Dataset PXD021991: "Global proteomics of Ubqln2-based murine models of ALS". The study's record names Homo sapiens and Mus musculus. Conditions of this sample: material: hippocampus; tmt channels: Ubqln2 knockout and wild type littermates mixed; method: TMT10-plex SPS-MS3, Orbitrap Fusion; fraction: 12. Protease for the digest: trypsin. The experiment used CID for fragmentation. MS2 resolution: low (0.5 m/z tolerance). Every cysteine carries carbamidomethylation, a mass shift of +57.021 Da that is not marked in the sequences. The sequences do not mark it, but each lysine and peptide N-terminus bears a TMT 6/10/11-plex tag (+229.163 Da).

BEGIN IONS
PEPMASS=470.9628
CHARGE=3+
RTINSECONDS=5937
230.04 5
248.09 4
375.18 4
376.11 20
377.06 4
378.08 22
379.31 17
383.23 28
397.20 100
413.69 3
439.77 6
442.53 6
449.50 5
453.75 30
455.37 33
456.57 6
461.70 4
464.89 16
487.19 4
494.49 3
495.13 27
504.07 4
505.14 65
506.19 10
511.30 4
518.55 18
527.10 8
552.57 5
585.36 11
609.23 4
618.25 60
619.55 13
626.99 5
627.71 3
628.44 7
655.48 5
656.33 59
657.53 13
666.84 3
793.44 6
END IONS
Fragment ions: 376.11 y1, 377.06 y1 iso1, 378.08 y4 2+, 397.20 b5 2+, 413.69 y5 2+, 453.75 b6 2+, 464.89 precursor-H2O 3+, 487.19 y2-H2O, 505.14 y2, 506.19 y2 iso1, 518.55 b7 2+, 585.36 b3, 618.25 y3, 656.33 b4, 657.53 b4 iso1, 793.44 b5
Top candidate: ELLAHLEK (prob. 99%)
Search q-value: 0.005
Source protein: Protein bicaudal D homolog 2 (Bicd2, Q921C5)
Position in protein: 499-506
Observed mass: 1409.867 Da